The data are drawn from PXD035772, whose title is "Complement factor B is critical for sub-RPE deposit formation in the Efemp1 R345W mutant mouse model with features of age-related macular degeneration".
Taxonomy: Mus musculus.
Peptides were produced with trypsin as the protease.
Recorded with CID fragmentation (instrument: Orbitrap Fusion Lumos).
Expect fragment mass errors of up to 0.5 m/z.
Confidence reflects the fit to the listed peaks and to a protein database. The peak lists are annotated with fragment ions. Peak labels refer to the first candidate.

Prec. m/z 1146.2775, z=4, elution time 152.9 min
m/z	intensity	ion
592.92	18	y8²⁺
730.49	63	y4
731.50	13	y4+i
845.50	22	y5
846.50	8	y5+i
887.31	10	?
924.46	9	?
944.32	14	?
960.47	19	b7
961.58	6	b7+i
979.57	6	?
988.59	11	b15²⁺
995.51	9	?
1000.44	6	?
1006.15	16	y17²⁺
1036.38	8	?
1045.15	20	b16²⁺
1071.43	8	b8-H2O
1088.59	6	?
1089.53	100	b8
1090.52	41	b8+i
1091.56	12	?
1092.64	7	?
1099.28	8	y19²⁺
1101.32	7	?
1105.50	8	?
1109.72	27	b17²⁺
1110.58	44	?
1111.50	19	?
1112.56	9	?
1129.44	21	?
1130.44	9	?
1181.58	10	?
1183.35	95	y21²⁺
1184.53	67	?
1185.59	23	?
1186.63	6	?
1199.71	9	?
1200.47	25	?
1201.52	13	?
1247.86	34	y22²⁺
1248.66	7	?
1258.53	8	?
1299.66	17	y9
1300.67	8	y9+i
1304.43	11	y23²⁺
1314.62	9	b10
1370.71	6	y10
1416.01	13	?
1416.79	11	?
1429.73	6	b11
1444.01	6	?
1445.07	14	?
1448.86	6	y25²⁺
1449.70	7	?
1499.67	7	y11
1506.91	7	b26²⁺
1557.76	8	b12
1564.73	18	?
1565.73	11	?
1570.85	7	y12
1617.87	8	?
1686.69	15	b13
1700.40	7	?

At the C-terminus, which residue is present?
K, lysine.

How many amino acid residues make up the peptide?
Residues: 38.

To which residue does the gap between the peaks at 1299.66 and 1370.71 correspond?
The peaks are 71.05 apart, matching alanine (A) with residue mass 71.04.

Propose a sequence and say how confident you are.
1) [+229.1629]-ASEGQEEEPQDQEC[+57.0215]ELEAPGEGGVQVAEADPELDPEQK[+229.1629] | 99%

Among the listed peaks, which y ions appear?
y4, y5, y8, y9, y10, y11, y12, y17, y19, y21, y22, y23 and y25.

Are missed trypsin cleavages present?
No missed sites.